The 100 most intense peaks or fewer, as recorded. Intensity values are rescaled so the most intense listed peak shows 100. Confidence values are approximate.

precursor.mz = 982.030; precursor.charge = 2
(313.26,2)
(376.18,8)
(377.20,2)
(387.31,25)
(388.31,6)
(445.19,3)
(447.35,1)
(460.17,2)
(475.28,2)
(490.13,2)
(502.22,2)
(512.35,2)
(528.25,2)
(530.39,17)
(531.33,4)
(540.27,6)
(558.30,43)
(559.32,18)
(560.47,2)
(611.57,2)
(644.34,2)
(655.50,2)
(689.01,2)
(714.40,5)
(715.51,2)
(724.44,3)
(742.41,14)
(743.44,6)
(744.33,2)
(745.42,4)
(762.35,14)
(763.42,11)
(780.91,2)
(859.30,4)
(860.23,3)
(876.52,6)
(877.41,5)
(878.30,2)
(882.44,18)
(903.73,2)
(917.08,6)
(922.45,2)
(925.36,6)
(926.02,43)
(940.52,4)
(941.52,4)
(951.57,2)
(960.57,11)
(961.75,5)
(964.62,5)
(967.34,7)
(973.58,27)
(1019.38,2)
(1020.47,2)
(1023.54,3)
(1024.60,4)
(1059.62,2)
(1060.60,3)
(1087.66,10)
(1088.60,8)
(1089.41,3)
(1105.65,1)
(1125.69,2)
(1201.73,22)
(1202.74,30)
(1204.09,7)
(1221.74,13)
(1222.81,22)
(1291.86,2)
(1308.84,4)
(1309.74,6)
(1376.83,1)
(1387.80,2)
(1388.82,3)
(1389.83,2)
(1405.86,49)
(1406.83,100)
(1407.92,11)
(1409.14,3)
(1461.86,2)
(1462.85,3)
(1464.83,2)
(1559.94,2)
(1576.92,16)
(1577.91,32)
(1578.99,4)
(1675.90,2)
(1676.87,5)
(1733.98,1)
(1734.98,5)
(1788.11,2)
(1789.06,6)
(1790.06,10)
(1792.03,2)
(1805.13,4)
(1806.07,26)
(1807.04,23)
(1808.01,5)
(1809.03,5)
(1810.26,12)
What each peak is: [(387.31, "y(3) +VLR"), (502.22, "y(4) +D"), (762.35, "y(6) +PY"), (876.52, "y(7) +N"), (1023.54, "y(8) +F"), (512.35, "y(8)^2"), (1221.74, "y(10) +PT"), (1308.84, "y(11) +S"), (1405.86, "y(12) +P"), (882.44, "y(13)^2 +K[TMT6plex]"), (558.30, "b(3) +[Acetyl]-ASK[TMT6plex]"), (655.50, "b(4) +P"), (742.41, "b(5) +S"), (940.52, "b(7) +PT"), (1087.66, "b(8) +F"), (1201.73, "b(9) +N"), (1576.92, "b(12) +PYD"), (1675.90, "b(13) +V"), (1789.06, "b(14) +L"), (745.42, "y(6)-NH3"), (1388.82, "y(12)-NH3"), (540.27, "b(3)-H2O"), (724.44, "b(5)-H2O"), (530.39, "a(3)"), (714.40, "a(5)"), (1059.62, "a(8)"), (388.31, "y(3) M+1"), (559.32, "b(3) M+1"), (743.44, "b(5) M+1"), (877.41, "y(7) M+1"), (1088.60, "b(8) M+1"), (1389.83, "y(12)-NH3 M+1")]
Putative IDs:
1. [Acetyl]-ASK[TMT6plex]PSPTFNPYDVLR (99%)
Mods: acetylation on the N-terminus and a TMT 6/10/11-plex tag on K3
Neutral mass: 1962.045 Da

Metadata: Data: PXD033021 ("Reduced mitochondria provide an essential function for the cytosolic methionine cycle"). The analysed material came from Paratrimastix pyriformis. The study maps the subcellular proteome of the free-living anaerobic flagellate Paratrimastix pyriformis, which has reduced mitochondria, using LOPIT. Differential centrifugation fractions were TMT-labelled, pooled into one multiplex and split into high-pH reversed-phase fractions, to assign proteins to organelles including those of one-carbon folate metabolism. Conditions of this sample: material: cells; tmt channels: differential centrifugation subcellular fractions (LOPIT). Proteolytic enzyme: trypsin. The instrument was Orbitrap Fusion, and the fragmentation method was CID. Fragment masses are of low resolution, good to about 0.5 m/z.